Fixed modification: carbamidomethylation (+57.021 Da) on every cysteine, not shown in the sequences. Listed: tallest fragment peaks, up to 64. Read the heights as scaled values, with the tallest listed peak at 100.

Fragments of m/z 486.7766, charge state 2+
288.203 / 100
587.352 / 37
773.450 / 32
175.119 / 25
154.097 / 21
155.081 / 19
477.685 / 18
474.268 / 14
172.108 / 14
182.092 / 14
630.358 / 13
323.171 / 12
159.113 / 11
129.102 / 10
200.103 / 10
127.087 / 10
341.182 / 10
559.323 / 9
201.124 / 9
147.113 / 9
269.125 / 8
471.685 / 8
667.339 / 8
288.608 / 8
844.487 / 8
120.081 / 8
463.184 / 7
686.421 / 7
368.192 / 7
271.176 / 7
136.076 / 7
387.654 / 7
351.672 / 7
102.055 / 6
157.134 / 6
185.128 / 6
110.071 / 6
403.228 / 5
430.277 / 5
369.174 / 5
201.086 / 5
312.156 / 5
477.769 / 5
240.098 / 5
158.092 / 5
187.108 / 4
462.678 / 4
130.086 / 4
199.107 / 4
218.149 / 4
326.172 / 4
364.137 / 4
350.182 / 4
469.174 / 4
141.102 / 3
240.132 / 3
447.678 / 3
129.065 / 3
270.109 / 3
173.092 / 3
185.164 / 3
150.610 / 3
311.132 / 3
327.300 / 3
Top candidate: QASVIADIR
Est. probability: 99%
Other contenders: none
Formula: C41H73N13O14
Monoisotopic mass: 971.5400 Da
Mass error: -1.4 ppm
Explained intensity: 55%
Bonds covered: 8 of 8
Source protein: Histone-like nucleoid-structuring protein HNS-like: transcriptional regulator (stpA, Q1LH27)
Neutral mass: 971.539 Da
Termini: one end was not made by the enzyme
Peak identities: y2 288.20 | y5 587.35 | y7 773.45 | y1 175.12 | y4 474.27 | a2 172.11 | b2-H2O 182.09 | internal SV-CO 159.11 | b2 200.10 | b3-H2O 269.13 | b7-H2O 667.34 | y8 844.49 | y6 686.42 | b4-H2O 368.19 | y2-NH3 271.18 | internal IA-CO 157.13 | internal IA 185.13 | y3 403.23 | b4-NH3 369.17 | prec-H2O^2 477.77 | y1-NH3 158.09 | internal SV 187.11 | b3-NH3 270.11

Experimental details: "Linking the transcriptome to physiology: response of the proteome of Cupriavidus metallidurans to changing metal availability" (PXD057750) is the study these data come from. Sample source (organism): Cupriavidus metallidurans CH34. Recorded for this sample: medium: Tris-buffered mineral salt medium with sodium gluconate. Protein digestion was performed with trypsin. Acquisition details: instrument Orbitrap Exploris 480, fragmentation HCD.